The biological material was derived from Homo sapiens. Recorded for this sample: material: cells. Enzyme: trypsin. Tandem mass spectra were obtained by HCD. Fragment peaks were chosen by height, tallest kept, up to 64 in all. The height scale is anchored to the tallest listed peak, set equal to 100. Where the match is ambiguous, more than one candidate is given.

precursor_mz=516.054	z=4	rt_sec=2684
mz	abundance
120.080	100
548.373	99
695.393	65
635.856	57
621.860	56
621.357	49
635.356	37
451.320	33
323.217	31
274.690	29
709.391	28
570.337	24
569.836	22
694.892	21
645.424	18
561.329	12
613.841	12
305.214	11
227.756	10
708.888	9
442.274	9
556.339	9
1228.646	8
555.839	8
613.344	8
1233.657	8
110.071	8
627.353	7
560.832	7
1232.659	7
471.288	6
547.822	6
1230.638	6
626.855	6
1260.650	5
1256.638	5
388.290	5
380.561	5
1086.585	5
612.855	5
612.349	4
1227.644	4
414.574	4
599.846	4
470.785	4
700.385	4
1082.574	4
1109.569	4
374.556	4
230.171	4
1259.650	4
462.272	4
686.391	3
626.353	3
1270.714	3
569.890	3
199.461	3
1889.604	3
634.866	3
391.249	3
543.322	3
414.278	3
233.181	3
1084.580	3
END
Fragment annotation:
451.320: y1+ +K[+304.2071]
548.373: y2+ +P
274.690: y2++
645.424: y3+ +P
323.217: y3++
462.272: y5++ +MF
442.274: b1+ +[+304.2071]-H
543.322: b2+ +T
470.785: b5++ +QIR
569.836: b7++ +PT
635.356: b8++ +M
708.888: b9++ +F
560.832: b7-H2O++
626.353: b8-H2O++
414.278: a1+
110.071: imm. H
120.080: imm. F
305.214: cleaved tag
570.337: b7++ isotope
635.856: b8++ isotope
Rank 1: [+304.2071]-HTQIRPTMFPPK[+304.2071]
Conf.: near certain, 99%
Modifications: a TMTpro tag on the N-terminus and a TMTpro tag on K12
Elemental formula: C82[13C]14H155N21[15N]4O22S
Theoretical neutral mass: 2060.1850 Da
Matched intensity: 54%
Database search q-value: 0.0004
From protein: RNA cytosine C(5)-methyltransferase NSUN2 (NSUN2, Q08J23)
Location: 385-396
Taxon: Homo sapiens
Precursor neutral mass: 2060.187 Da